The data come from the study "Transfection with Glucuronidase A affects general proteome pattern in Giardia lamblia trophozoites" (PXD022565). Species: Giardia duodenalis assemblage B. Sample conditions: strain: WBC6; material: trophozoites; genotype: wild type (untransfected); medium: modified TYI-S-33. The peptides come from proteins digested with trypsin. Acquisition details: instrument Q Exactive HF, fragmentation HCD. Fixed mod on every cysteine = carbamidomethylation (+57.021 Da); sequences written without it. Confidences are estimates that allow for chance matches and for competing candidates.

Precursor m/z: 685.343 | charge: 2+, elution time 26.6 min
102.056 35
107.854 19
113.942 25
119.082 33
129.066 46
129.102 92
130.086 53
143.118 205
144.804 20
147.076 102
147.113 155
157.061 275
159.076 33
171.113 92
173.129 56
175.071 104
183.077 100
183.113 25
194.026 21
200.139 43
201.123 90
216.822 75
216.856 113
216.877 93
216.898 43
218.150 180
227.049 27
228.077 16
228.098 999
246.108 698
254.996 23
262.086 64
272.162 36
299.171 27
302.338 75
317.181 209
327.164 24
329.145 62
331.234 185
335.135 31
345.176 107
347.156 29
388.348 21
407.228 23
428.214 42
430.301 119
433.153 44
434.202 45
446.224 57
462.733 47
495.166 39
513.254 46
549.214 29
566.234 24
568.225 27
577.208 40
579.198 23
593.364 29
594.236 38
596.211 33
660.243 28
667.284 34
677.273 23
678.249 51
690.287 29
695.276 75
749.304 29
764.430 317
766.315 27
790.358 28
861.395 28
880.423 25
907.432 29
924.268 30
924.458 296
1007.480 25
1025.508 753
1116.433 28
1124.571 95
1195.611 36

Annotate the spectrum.
129.102 = y1-18 | 130.086 = y1-17 | 143.118 = int(AV-28) | 147.076 = a2 | 147.113 = y1 | 157.061 = b2-18 | 159.076 = int(SA) | 171.113 = int(AV) | 175.071 = b2 | 200.139 = y2-18 | 201.123 = y2-17 | 218.150 = y2 | 228.098 = b3-18 | 246.108 = b3 | 262.086 = int(TC) | 272.162 = int(AVT) | 317.181 = a4 | 327.164 = b4-18 | 331.234 = y3 | 335.135 = int(GNY) | 345.176 = b4 | 428.214 = b5-18 | 430.301 = y4 | 434.202 = int(GNYV) | 446.224 = b5 | 462.733 = y8(2+) | 495.166 = int(CGNY) | 513.254 = y9(2+) | 593.364 = y5 | 764.430 = y7 | 907.432 = y8-17 | 924.458 = y8 | 1025.508 = y9 | 1124.571 = y10 | 1195.611 = y11

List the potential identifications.
SSAVTCGNYVLAK
Assignment confidence: 99%

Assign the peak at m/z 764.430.
That's y7 at m/z 764.430, in other words the last 7 residues (GNYVLAK), charge 1+.

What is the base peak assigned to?
Identity of m/z 228.098: b3-18 - the first 3 residues (SSA), charge 1+ after loss of water.

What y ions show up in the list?
y1, y2, y3, y4, y5, y7, y8, y9, y10 and y11.

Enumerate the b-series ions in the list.
b2, b3, b4 and b5.